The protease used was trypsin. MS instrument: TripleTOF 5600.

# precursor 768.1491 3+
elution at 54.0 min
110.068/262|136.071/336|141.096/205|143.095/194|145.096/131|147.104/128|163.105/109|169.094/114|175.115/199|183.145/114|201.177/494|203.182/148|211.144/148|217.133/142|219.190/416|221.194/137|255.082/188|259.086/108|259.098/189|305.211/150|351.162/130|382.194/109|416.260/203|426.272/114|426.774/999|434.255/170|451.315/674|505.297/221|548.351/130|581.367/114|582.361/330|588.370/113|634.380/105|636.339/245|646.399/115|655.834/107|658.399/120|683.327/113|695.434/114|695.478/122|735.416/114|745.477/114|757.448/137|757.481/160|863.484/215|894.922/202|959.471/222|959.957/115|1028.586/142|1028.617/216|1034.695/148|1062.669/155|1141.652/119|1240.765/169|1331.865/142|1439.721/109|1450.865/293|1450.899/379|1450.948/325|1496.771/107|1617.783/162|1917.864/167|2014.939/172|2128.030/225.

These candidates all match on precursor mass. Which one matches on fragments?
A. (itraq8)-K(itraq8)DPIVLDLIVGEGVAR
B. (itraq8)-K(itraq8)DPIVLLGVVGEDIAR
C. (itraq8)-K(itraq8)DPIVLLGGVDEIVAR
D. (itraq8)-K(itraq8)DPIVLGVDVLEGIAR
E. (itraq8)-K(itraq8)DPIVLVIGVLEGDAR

(itraq8)-K(itraq8)DPIVLGVDVLEGIAR, candidate D.

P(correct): 99%
Matched peaks: 416.260: y(4); 658.399: y(6); 757.448: y(7); 1028.586: y(10); 1141.652: y(11); 1450.865: y(14); 426.774: b(2)²⁺; 1062.669: b(4); 581.367: b(5)²⁺; 1331.865: b(7); 305.211: cleaved tag